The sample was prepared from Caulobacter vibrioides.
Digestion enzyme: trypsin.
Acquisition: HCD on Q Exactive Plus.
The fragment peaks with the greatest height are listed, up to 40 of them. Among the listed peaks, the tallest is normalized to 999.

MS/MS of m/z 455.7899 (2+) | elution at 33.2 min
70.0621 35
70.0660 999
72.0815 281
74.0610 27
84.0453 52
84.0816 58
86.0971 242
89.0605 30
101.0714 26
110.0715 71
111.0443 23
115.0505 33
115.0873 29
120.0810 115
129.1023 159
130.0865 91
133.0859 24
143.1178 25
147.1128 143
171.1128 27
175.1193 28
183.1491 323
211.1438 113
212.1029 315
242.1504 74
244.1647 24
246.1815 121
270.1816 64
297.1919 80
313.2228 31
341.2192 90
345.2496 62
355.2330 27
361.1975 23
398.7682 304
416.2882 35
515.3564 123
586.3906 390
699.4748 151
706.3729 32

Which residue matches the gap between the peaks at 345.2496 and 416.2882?
Gap of 71.0386 observed, consistent with residue mass 71.0371 for alanine (A).

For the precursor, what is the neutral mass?
909.565 Da, obtained as 2 × (m/z − 1.00728).

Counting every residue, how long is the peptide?
Number of residues: 10.

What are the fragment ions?
y1 +K (147.11), y2 +V (246.18), y3 +V (345.25), y4 +A (416.29), y5 +V (515.36), y6 +A (586.39), y7 +L (699.47), y8²⁺ +P (398.77), b2 +GG (115.05), b3 +P (212.10), y1-H2O (129.10), y1-NH3 (130.09), internal AV-CO (143.12), internal AV (171.11), internal PL-CO (183.15), internal PL (211.14), internal AVA (242.15), internal VAV (270.18), internal AVAV (341.22), internal LAVA (355.23), P immonium (70.07), V immonium (72.08), K-NH3 immonium (84.08), L/I immonium (86.10)

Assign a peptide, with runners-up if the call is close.
GGPLAVAVVK (99%)

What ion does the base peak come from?
The signal at m/z 70.0660 corresponds to P immonium, namely the immonium ion of proline.